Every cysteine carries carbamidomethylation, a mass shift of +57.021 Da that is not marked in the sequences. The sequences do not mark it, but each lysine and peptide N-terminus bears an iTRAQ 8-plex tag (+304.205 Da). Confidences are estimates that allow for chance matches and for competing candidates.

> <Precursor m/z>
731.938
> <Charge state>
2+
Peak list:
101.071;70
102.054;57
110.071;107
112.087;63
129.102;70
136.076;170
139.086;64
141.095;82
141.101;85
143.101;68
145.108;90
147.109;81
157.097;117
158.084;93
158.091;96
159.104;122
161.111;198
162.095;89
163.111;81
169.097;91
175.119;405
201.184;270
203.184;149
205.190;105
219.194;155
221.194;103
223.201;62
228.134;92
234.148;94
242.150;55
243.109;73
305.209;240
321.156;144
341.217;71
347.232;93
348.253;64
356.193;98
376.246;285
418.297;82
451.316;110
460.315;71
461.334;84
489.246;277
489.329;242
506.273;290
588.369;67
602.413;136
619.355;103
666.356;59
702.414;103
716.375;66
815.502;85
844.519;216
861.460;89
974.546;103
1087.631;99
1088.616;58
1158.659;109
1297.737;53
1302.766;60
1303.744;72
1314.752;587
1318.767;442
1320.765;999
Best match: AILQNLPAYR [very strong]
Chemical formula: C60[13C]7H111N18[15N]O17
Calculated mass: 1461.8611 Da
Share of listed intensity explained: 34%
Taxon: Phaeodactylum tricornutum
Observed mass: 1461.861 Da
Identified fragments:
| m/z | ion |
|---|---|
| 175.119 | y1 |
| 506.273 | y4 |
| 619.355 | y5 |
| 861.460 | y7 |
| 974.546 | y8 |
| 1087.631 | y9 |
| 376.246 | b1 |
| 489.329 | b2 |
| 602.413 | b3 |
| 844.519 | b5 |
| 158.091 | y1-NH3 |
| 321.156 | y2-NH3 |
| 489.246 | y4-NH3 |
| 716.375 | y6-NH3 |
| 348.253 | a1 |
| 461.334 | a2 |
| 356.193 | int LQN |
| 101.071 | imm(Q) |
| 112.087 | imm(R-NH3) |
| 136.076 | imm(Y) |

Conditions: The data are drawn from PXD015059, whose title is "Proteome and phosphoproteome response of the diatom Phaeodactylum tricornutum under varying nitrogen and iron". The sample was sourced from Phaeodactylum tricornutum. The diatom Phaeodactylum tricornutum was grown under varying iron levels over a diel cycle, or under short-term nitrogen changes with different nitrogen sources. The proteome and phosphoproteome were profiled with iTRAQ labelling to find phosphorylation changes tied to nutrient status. Experimental condition: material: cells. The proteins underwent trypsin digestion. Spectra were acquired on LTQ Orbitrap Velos.